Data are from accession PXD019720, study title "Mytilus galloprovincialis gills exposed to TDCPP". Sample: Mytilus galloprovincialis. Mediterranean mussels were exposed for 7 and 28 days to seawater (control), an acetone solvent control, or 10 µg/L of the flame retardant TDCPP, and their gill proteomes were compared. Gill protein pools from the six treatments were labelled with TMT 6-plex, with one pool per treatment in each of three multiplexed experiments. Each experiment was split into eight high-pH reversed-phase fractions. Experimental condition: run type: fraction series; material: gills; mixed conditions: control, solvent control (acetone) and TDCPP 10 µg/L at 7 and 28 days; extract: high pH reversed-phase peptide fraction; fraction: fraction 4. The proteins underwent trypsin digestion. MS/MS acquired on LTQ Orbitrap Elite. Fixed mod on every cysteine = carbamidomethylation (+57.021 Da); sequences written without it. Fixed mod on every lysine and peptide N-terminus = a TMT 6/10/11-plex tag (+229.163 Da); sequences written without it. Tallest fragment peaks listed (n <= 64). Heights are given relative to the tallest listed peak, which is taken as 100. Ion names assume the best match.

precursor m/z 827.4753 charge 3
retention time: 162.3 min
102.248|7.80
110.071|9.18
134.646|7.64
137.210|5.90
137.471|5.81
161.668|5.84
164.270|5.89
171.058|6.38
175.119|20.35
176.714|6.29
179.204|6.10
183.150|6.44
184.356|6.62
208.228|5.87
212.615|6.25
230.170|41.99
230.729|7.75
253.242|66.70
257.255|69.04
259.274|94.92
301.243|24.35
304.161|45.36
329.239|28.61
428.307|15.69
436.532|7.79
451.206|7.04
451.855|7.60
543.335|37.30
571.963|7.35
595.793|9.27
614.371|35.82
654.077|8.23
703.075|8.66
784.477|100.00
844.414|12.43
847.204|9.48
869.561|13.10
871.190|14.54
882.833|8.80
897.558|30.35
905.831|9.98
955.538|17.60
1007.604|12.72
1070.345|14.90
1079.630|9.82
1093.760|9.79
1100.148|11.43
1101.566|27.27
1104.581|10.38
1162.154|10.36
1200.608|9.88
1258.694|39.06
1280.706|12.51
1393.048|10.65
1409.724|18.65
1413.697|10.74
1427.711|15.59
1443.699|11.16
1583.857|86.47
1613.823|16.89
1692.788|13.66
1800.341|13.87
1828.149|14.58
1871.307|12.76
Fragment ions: 175.119 y1 +R, 304.161 y2 +E, 844.414 y8, 1258.694 y10 +GK, 1583.857 y13 +PID, 329.239 b1 +V, 428.307 b2 +V, 543.335 b3 +D, 614.371 b4 +A, 784.477 b6 +LG, 897.558 b7 +I, 301.243 a1, 869.561 a7, 230.170 cleaved tag
Sequences that fit:
1) VVDALGIPIDGKGPLGTDER: 99%
Mods: only the fixed ones
Molecular formula: C104[13C]8H188N26[15N]2O34
Error: -0.4 ppm
Explained intensity: 43%
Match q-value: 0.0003
Organism: Mytilus galloprovincialis
Stretches of unproven order: L5-G6, P8-D10, G11-K12, G13-D18